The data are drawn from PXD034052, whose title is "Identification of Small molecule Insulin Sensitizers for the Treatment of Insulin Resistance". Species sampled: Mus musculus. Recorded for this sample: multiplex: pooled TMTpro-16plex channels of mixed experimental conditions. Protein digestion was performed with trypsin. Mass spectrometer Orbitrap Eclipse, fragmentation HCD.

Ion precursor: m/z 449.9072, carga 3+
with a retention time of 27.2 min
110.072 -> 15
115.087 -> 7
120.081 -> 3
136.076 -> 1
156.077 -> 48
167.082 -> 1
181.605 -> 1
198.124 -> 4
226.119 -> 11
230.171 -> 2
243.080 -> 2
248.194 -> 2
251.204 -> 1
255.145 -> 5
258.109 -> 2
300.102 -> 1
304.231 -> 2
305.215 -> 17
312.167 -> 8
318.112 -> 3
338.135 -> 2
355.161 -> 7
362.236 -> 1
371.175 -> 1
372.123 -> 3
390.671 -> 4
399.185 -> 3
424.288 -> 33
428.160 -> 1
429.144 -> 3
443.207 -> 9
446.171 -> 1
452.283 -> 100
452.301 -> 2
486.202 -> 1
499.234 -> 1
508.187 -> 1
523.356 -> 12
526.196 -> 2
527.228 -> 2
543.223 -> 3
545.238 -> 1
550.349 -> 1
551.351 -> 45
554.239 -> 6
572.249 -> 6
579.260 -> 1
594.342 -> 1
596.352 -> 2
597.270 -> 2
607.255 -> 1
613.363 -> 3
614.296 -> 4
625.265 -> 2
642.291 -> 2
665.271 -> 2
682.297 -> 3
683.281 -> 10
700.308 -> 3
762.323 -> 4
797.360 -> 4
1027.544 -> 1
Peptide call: [TMTpro]-FVPQEMGVH (near certain)
Modifications: a TMTpro tag on the N-terminus; Elemental formula: C55[13C]7H95N13[15N]2O16S; Calculated mass: 1346.6977 Da; Precursor mass error: +1.5 ppm; Source protein: Filamin-B (Flnb, Q80X90); Protein positions: 2157-2165; Termini: one end was not made by the enzyme
Identified fragments:
y1 156.077
y2 255.145
y3 312.167
y4 443.207
y5 572.249
y6 700.308
y7 797.360
y7^2 399.185
b1 452.283
b2 551.351
y5-18 554.239
y6-18 682.297
y6-17 683.281
y7-17^2 390.671
a1 424.288
a2 523.356
int(PQ-28) 198.124
int(PQ) 226.119
int(QE) 258.109
int(EMG-18) 300.102
int(EMG) 318.112
int(PQE) 355.161
int(QEMG) 446.171
int(PQEM) 486.202
int(PQEMG) 543.223
int(PQEMGV) 642.291
imm H 110.072
imm F 120.081
tag ion 305.215